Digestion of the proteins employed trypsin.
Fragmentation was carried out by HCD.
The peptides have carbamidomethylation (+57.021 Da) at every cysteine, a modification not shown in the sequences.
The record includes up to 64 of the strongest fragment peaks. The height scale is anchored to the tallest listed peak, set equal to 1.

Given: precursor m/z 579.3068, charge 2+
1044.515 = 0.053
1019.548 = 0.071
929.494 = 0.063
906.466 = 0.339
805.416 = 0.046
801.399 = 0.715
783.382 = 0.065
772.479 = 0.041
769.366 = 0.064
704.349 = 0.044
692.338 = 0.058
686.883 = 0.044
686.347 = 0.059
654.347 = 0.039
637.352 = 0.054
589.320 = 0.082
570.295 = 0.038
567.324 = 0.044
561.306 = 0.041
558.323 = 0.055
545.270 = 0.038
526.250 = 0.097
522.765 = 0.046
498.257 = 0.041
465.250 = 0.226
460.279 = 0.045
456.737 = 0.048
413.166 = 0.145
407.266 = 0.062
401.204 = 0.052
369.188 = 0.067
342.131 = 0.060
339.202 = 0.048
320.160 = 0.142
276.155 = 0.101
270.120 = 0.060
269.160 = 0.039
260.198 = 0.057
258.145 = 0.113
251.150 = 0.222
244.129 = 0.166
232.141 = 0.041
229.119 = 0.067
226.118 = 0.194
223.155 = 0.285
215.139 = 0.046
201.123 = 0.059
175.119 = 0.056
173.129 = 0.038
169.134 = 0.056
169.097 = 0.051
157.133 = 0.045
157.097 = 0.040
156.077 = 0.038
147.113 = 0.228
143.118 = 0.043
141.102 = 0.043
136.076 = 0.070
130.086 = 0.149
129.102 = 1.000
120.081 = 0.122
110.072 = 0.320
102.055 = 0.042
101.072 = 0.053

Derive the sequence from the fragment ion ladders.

Taking the precursor at m/z 579.3068 with its charge of 2+, we get a neutral mass of 1156.599 Da.

y series | from C-terminus | start H2O + H+ (19.018):
y1 147.113: +128.095 = K
y2 276.155: +129.042 = E
y4 460.279: +184.124 = a gap that may be A + L/I (this step gives no order)
y5 589.320: +129.041 = E
y6 704.349: +115.029 = D
y7 801.399: +97.050 = P
y8 929.494: +128.095 = K
y9 1044.515: +115.021 = D
Delta mass, final y ion to intact peptide (MH+): 113.09 = L/I

b fragments, read from the N-terminus, starting with one proton (1.007):
b2 229.119: +228.112 = a gap that may be D + L/I, or E + V, or M + P (this step gives no order)
b(n) 769.366: +540.247 = residues left unassigned
Beyond the last b ion, up to the whole peptide (MH+, less water): 370.23 = residues left unassigned

From b 769.366, y 460.279 and the neutral mass: 71.03 = A
From b 769.366, y 276.155 and the neutral mass: 113.09 = L/I

The sequence assigned to this spectrum is LDKPDEAIEK, and its computed mass is 1156.598 Da. The steps do not tell L from I, so the letters chosen there are not shown by the ladders.

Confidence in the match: 0.99
Interpreted peaks: immonium E 102.06, y1-H2O 129.10, y1-NH3 130.09, y1 147.11, a2 201.12, b2 229.12, y2-H2O 258.15, y2 276.16, b3-H2O 339.20, internal PDE 342.13, y7++ 401.20, internal PDEA 413.17, y8-NH3++ 456.74, y4 460.28, y8++ 465.25, y9++ 522.77, internal PDEAI 526.25, prec-H2O++ 570.30, y5 589.32, y6-H2O 686.35, y6 704.35, b7 769.37, y7-H2O 783.38, y7 801.40, y8 929.49, y9 1044.52